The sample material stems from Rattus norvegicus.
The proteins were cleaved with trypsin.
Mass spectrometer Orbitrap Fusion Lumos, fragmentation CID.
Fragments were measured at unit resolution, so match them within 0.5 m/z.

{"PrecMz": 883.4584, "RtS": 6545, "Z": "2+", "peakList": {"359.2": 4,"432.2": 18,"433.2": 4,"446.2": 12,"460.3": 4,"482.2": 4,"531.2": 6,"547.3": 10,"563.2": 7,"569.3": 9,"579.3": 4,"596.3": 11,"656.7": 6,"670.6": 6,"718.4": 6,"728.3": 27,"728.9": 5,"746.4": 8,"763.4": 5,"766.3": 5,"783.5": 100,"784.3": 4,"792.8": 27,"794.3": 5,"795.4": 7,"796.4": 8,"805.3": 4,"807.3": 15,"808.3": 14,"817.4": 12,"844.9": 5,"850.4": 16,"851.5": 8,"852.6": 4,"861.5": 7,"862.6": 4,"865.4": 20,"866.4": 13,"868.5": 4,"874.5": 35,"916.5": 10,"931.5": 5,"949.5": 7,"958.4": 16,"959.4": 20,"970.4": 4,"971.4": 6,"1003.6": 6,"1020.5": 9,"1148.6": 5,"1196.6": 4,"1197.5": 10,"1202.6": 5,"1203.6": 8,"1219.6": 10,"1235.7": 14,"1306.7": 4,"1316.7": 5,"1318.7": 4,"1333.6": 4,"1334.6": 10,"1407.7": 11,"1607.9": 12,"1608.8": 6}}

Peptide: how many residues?
Peptide length = 15 residues.

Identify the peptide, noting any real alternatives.
[TMT6plex]-ETASQAVSSEVSSVR
Certainty: 0.99

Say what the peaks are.
b1 at 359.2, a2 at 432.2, b2 at 460.3, b3 at 531.2, y5 at 547.3, a5 at 718.4, b5-H2O at 728.3, b5 at 746.4, y7 at 763.4, b6 at 817.4, y8 at 850.4, y8 13C at 851.5, parent-H2O++ at 874.5, b7 at 916.5, y9-H2O at 931.5, y9 at 949.5, y10 at 1020.5, y11 at 1148.6, b10-NH3 at 1202.6, b10 at 1219.6, y12 at 1235.7, y13 at 1306.7, b11 at 1318.7, y14 at 1407.7

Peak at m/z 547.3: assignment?
The peak at m/z 547.3 belongs to y5, i.e. the last 5 residues (VSSVR), charge 1+.

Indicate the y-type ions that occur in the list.
y5, y7, y8, y9, y10, y11, y12, y13 and y14.

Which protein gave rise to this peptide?
Protein phosphatase 4, regulatory subunit 2 (Ppp4r2, D4A8H5), residues 258 to 272.